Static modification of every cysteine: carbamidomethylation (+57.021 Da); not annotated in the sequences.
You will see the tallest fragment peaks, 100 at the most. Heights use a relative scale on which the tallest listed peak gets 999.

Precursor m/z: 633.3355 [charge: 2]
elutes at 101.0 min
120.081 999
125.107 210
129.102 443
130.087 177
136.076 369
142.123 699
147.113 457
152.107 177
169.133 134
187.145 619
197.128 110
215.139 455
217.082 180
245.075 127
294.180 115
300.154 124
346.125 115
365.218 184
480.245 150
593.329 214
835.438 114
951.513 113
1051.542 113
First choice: LTTDELLDAFK
Confidence: confident
Mods: none
Chemical formula: C57H92N12O20
Error: +1.1 ppm
Bond coverage: 6 of 10
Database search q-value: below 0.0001
Observed mass: 1264.656 Da
Order taken from the database: L1-T2, T3-L6
Annotation: 147.113 = y1, 294.180 = y2, 365.218 = y3, 480.245 = y4, 593.329 = y5, 215.139 = b2, 129.102 = y1-H2O, 130.087 = y1-NH3, 197.128 = b2-H2O, 187.145 = a2, 217.082 = internal TD, 245.075 = internal DE, 300.154 = internal LDA, 346.125 = internal TDE, 120.081 = imm. F

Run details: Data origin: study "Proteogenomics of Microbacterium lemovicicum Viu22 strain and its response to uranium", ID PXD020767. Taxon: Microbacterium sp. LEw-1055. Sample conditions: strain: Viu22. Digest: trypsin. Data acquired on Q Exactive HF.